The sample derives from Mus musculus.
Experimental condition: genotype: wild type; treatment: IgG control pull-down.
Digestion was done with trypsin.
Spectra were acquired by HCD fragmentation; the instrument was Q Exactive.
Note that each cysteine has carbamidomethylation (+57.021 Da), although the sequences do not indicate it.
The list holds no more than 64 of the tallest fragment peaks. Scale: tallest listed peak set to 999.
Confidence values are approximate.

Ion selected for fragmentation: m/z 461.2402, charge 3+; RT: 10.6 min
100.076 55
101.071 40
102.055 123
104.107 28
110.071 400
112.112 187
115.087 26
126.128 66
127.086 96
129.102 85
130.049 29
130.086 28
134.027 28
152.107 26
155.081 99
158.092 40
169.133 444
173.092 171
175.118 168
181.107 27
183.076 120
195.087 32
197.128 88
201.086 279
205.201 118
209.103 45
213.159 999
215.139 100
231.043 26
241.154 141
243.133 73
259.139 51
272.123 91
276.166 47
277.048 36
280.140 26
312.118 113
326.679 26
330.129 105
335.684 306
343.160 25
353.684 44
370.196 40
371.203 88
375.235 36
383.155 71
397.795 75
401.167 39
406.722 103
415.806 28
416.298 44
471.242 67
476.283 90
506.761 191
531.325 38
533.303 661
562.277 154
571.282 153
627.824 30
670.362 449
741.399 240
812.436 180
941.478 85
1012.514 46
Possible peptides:
1. (+26)-TIEAEAAHGTVTR | likely
Measured neutral mass: 1380.699 Da
Peak annotations:
100.076	a1+
102.055	imm(E)
110.071	imm(H)
158.092	y1-NH3+
173.092	int EA-CO
175.118	y1+
181.107	int AH-CO
183.076	int EA-H2O
195.087	int HG
201.086	int EA
209.103	int AH
213.159	a2+
215.139	int IE-CO
241.154	b2+
243.133	int IE
259.139	y2-NH3+
272.123	int AEA
276.166	y2+
280.140	int AAH
312.118	int EAE-H2O
326.679	y6-H2O++
330.129	int EAE
335.684	y6++
343.160	int AEAA
370.196	b3+
371.203	y7++
375.235	y3+
401.167	int EAEA
406.722	y8++
471.242	y9++
476.283	y4+
506.761	y10++
533.303	y5+
562.277	y11-H2O++
571.282	y11++
627.824	y12++
670.362	y6+
741.399	y7+
812.436	y8+
941.478	y9+
1012.514	y10+